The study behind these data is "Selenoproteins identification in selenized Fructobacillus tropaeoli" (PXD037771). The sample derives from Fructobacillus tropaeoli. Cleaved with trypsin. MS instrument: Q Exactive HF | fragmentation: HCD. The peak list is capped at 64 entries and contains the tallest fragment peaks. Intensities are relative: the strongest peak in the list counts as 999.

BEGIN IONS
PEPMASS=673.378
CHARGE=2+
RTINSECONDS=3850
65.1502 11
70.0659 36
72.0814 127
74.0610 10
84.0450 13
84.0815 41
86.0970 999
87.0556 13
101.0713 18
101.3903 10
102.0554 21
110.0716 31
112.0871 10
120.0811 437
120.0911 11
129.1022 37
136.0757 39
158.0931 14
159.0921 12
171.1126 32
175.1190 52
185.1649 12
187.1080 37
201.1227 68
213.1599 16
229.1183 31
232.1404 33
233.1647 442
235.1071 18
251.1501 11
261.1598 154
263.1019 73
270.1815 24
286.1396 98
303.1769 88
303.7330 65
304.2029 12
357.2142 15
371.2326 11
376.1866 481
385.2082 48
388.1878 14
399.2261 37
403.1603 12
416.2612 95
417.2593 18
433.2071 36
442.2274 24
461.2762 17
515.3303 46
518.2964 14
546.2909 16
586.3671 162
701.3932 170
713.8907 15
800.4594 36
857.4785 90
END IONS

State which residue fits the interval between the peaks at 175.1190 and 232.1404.
With a residue mass of 57.0215, glycine (G) matches the gap of 57.0214.

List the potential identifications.
LFDLGVDAVIAGR
Probability correct: 0.99

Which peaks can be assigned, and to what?
86.10 -> imm(L/I); 376.19 -> b3+; 233.16 -> a2+; 120.08 -> imm(F); 701.39 -> y7+; 586.37 -> y6+; 261.16 -> b2+; 72.08 -> imm(V); 286.14 -> int DLG; 416.26 -> y4+; 857.48 -> y9+; 303.18 -> y3+; 263.10 -> int FD; 201.12 -> int DL-CO; 175.12 -> y1+; 385.21 -> int DLGV; 515.33 -> y5+; 399.23 -> int DAVI; 800.46 -> y8+; 433.21 -> int FDLG; 232.14 -> y2+; 171.11 -> int LG; 229.12 -> int DL; 270.18 -> int LGV; 235.11 -> int FD-CO; 546.29 -> b5+; 213.16 -> int VI; 518.30 -> a5+; 158.09 -> y1-NH3+; 185.16 -> int VI-CO; 112.09 -> imm(R-NH3)

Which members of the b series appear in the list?
b2, b3 and b5.

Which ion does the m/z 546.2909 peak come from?
Ion: b5+. m/z: 546.2909. Corresponds to the first 5 residues (LFDLG), charge 1+.